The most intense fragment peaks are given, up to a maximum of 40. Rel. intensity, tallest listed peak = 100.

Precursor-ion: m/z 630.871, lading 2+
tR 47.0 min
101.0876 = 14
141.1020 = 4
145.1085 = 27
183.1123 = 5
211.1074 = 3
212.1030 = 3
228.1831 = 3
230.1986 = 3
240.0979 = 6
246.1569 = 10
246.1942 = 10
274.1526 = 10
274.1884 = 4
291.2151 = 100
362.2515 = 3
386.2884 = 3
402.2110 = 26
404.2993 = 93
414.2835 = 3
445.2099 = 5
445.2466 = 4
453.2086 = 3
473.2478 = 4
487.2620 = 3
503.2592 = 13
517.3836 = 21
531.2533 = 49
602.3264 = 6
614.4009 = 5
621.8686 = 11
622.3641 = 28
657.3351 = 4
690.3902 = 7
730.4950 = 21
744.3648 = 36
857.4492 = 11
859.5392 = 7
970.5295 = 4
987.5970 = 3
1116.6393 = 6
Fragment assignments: 291.2151: y1; 404.2993: y2; 517.3836: y3; 730.4950: y5; 859.5392: y6; 987.5970: y7; 274.1526: b1; 402.2110: b2; 531.2533: b3; 744.3648: b5; 857.4492: b6; 970.5295: b7; 274.1884: y1-NH3; 386.2884: y2-H2O; 614.4009: y4-NH3; 246.1569: a1; 503.2592: a3; 621.8686: prec-H2O^2; 622.3641: prec-NH3^2; 145.1085: intact tag
Assignment: [iTRAQ4plex]-EQEVNILK[iTRAQ4plex] (confident)
Modifications: an iTRAQ 4-plex tag on the N-terminus and an iTRAQ 4-plex tag on K8
Formula: C50[13C]6H97N13[15N]2O17
Explained intensity: 83%
Cleavages seen: 6 of 7
Observed mass: 1259.727 Da
Residues the ladder does not order: V4-N5

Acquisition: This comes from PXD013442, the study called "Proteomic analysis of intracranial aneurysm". Source species: Homo sapiens. Sample conditions: material: brain vessel tissue; groups in itraq mix: control and three intracranial aneurysm subgroups (pooled). Protein digestion was performed with trypsin. How were the spectra acquired? On LTQ Orbitrap, using HCD.